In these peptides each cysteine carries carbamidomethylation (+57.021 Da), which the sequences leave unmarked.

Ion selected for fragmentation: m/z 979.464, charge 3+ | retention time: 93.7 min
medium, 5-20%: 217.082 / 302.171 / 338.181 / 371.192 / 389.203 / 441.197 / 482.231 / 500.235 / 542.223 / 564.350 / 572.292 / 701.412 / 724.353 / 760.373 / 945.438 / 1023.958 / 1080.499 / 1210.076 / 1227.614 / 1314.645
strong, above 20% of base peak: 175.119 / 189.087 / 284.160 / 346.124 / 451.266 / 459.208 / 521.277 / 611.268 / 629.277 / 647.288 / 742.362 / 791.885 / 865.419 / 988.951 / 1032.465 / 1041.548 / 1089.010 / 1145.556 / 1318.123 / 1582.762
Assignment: STISEEILSSCFPGNSGEPNEHLLYR (confidence 0.99)
Mods: only the fixed ones; Monoisotopic mass: 2935.3658 Da; Bonds covered: 19 of 25; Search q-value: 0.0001
Fragment ions: {"175.12": "y1+", "338.18": "y2+", "451.27": "y3+", "564.35": "y4+", "701.41": "y5+", "1041.55": "y8+", "521.28": "y8++", "1227.61": "y10+", "1314.65": "y11+", "1582.76": "y14+", "791.89": "y14++", "865.42": "y15++", "945.44": "y16++", "988.95": "y17++", "1032.47": "y18++", "1089.01": "y19++", "1145.56": "y20++", "1210.08": "y21++", "189.09": "b2+", "302.17": "b3+", "389.20": "b4+", "647.29": "b6+", "760.37": "b7+", "1023.96": "y18-NH3++", "1080.50": "y19-NH3++", "284.16": "b3-H2O+", "371.19": "b4-H2O+", "500.24": "b5-H2O+", "629.28": "b6-H2O+", "742.36": "b7-H2O+", "217.08": "internal SE", "346.12": "internal SEE", "459.21": "internal ISEE", "542.22": "internal PGNSGE"}

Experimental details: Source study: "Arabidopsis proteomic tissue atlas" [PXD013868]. Taxonomy: Arabidopsis thaliana. Recorded for this sample: strain: Columbia-0; genotype: wild type. The digest was prepared with trypsin. Instrument: Q Exactive HF (fragmentation by HCD).